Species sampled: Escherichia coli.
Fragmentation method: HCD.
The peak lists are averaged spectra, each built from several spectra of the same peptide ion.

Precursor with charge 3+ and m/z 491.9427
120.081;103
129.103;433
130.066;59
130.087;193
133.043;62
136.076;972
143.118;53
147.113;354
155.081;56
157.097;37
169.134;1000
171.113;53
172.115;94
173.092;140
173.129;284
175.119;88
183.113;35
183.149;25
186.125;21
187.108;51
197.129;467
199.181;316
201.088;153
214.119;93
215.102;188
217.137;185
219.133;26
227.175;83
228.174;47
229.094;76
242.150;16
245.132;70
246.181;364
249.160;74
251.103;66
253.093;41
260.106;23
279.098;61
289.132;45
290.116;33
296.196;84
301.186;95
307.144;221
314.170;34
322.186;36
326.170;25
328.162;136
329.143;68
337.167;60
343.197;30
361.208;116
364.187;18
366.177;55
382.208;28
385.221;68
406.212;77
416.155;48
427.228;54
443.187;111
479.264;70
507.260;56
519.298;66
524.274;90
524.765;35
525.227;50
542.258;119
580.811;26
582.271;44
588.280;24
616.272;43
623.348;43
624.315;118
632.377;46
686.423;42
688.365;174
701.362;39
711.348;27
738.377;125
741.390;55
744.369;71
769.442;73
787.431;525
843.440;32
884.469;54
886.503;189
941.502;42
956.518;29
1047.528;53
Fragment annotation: 129.103 (y_1-H2O), 130.087 (y_1-NH3), 133.043 (Imm-C(cam)), 136.076 (Imm-Y), 147.113 (y_1), 199.181 (a_2), 227.175 (b_2), 289.132 (y_2-H2O), 290.116 (y_2-NH3), 296.196 (b_3-H2O), 307.144 (y_2), 364.187 (internal SLY), 366.177 (internal DHL), 385.221 (y_6^2), 406.212 (y_3), 416.155 (internal YDH), 479.264 (internal DHLL), 519.298 (y_4), 524.274 (y_8^2), 580.811 (y_9^2), 632.377 (y_5), 769.442 (y_6), 884.469 (y_7), 1047.528 (y_8)
Putative peptide: ILSLYDHLLVC(+57.02)K - confident, 99%
Bond coverage: 10 of 11; Residues whose order the peaks leave open: none